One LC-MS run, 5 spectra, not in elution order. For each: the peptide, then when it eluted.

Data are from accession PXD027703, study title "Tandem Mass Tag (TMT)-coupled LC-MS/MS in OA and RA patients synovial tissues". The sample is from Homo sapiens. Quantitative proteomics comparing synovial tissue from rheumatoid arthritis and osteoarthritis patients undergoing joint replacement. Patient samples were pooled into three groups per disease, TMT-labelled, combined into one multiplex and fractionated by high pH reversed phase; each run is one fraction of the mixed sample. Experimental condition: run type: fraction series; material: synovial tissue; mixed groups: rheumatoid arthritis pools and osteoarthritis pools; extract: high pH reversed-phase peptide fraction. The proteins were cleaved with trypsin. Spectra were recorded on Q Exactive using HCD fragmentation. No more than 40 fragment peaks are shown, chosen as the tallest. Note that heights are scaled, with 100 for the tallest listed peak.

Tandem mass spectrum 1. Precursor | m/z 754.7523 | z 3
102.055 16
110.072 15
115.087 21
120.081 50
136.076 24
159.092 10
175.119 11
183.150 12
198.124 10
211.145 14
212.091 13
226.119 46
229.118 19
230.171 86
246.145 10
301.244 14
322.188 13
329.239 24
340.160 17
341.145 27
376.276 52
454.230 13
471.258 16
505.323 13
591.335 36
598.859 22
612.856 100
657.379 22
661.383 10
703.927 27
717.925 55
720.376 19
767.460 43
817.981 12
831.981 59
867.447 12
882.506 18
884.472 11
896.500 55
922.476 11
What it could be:
1) (tmt)-VFDEFK(tmt)PLVEEPQNL (0.99)
Matched peaks: 102.055 -> imm(E); 120.081 -> imm(F); 183.150 -> internal PL-CO; 198.124 -> internal PQ-CO; 211.145 -> internal PL; 226.119 -> internal PQ; 229.118 -> y2-NH3; 230.171 -> whole tag; 246.145 -> y2; 301.244 -> a1; 329.239 -> b1; 340.160 -> internal PQN; 454.230 -> y4-NH3; 471.258 -> y4; 591.335 -> b3; 612.856 -> b6(2+); 661.383 -> b7(2+); 717.925 -> b8(2+); 720.376 -> b4; 767.460 -> b9(2+); 831.981 -> b10(2+); 867.447 -> b5; 896.500 -> b11(2+)
Elution time: 53.1 minutes

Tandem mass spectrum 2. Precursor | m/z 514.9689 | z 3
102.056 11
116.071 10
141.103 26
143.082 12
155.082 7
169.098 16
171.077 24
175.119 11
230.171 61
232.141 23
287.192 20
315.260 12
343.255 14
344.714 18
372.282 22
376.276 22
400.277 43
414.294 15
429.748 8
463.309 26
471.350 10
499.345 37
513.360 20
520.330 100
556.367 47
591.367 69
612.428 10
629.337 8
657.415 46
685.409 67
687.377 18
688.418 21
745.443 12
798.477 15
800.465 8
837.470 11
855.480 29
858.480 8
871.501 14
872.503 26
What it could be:
1) (tmt)-GLVGEP(ox)GPAGSK(tmt) (0.90)
Matched peaks: 102.056 -> imm(E); 141.103 -> internal PA-CO; 143.082 -> internal P(ox)G-CO; 155.082 -> internal GP; 169.098 -> internal PA; 171.077 -> internal P(ox)G; 230.171 -> whole tag; 287.192 -> b1; 344.714 -> y5(2+); 372.282 -> a2; 376.276 -> y1; 400.277 -> b2; 429.748 -> y7(2+); 463.309 -> y2; 471.350 -> a3; 499.345 -> b3; 520.330 -> y3; 556.367 -> b4; 591.367 -> y4; 657.415 -> a5; 685.409 -> b5; 688.418 -> y5; 745.443 -> y6; 837.470 -> b7-H2O; 855.480 -> b7
Elution time: 21.1 minutes

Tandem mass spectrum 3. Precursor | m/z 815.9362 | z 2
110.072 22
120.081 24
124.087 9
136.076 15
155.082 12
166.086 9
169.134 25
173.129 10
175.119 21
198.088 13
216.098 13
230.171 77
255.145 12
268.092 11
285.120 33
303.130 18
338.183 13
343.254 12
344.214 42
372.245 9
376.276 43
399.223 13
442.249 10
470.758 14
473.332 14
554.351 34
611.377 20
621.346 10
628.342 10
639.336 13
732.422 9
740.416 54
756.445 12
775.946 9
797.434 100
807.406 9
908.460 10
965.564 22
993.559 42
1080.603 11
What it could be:
1) (tmt)-NPLGEGPVSNTVAF (0.99)
Matched peaks: 120.081 -> imm(F); 155.082 -> internal GP; 166.086 -> y1; 198.088 -> internal NT-H2O; 216.098 -> internal NT; 230.171 -> whole tag; 285.120 -> internal SNT-H2O; 303.130 -> internal SNT; 344.214 -> b1; 554.351 -> b3; 611.377 -> b4; 740.416 -> b5; 797.434 -> b6; 965.564 -> a8; 993.559 -> b8; 1080.603 -> b9
Elution time: 41.3 minutes

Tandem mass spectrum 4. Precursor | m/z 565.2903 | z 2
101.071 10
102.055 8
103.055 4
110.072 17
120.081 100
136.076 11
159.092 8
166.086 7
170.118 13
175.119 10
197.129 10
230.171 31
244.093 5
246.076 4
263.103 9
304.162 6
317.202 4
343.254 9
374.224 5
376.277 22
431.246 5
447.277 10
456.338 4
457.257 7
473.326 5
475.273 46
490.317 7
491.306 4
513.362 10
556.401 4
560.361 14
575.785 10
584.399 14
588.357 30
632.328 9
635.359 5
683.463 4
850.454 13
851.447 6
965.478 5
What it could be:
1) (tmt)-SGTIFDNF (0.99)
Matched peaks: 120.081 -> imm(F); 166.086 -> y1; 230.171 -> whole tag; 263.103 -> y2-NH3; 317.202 -> b1; 374.224 -> b2; 447.277 -> a3; 457.257 -> b3-H2O; 475.273 -> b3; 560.361 -> a4; 588.357 -> b4; 850.454 -> b6
Elution time: 47.1 minutes

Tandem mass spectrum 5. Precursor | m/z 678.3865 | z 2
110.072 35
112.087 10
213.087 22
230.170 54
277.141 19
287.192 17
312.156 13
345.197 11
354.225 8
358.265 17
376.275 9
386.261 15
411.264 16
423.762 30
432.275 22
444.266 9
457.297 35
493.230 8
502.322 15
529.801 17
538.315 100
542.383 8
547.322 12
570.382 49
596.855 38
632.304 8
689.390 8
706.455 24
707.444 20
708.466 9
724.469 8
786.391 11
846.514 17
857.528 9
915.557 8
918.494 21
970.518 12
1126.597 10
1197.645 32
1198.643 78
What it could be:
1) (tmt)-GVALHRPDVY (0.99)
Matched peaks: 110.072 -> imm(H); 112.087 -> imm(R-NH3); 213.087 -> internal PD; 230.170 -> whole tag; 287.192 -> b1; 312.156 -> internal PDV; 354.225 -> b5(2+); 358.265 -> a2; 386.261 -> b2; 423.762 -> b6-NH3(2+); 432.275 -> b6(2+); 457.297 -> b3; 493.230 -> y4; 529.801 -> b8-NH3(2+); 538.315 -> b8(2+); 570.382 -> b4; 632.304 -> y5-NH3; 707.444 -> b5; 786.391 -> y6; 846.514 -> b6-NH3; 970.518 -> y8
Elution time: 23.5 minutes